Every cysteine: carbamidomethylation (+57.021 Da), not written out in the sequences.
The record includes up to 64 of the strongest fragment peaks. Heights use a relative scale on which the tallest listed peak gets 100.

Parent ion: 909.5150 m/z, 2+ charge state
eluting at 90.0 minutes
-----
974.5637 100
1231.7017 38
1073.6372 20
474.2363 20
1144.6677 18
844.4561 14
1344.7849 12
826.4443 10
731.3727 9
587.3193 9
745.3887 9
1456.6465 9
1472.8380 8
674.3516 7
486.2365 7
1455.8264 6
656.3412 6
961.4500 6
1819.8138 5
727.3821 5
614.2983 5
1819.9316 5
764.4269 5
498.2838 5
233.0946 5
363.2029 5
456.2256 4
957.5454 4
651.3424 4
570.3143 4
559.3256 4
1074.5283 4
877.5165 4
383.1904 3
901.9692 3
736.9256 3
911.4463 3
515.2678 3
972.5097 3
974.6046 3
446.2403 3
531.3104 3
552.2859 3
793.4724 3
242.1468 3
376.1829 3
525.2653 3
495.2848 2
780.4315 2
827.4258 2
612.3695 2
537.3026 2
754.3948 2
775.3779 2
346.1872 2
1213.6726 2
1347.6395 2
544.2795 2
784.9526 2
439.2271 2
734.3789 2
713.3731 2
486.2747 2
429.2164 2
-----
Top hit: TMLQISAVPLINNYIK, high, 85%; alternatively TMLQLSAVPLINNYIK, very low, 10%
PTMs: none
Chemical formula: C83H140N20O23S
Monoisotopic mass: 1817.0121 Da
Precursor mass error: +1.8 ppm
Observed mass: 1817.015 Da
Annotation (first sequence): 537.30 [y4], 651.34 [y5], 764.43 [y6], 877.52 [y7], 974.56 [y8], 1073.64 [y9], 1144.67 [y10], 1231.70 [y11], 1344.78 [y12], 1472.84 [y13], 736.93 [y13++], 793.47 [y14++], 233.09 [b2], 474.24 [b4], 587.32 [b5], 674.35 [b6], 745.39 [b7], 844.46 [b8], 957.55 [y8-NH3], 1455.83 [y13-NH3], 784.95 [y14-NH3++], 456.23 [b4-H2O], 656.34 [b6-H2O], 727.38 [b7-H2O], 826.44 [b8-H2O], 827.43 [b8-NH3], 446.24 [a4], 559.33 [a5], 242.15 [int LQ], 486.27 [int MLQI]

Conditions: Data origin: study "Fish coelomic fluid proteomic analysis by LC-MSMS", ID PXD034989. enzyme=trypsin. The instrument was timsTOF Pro.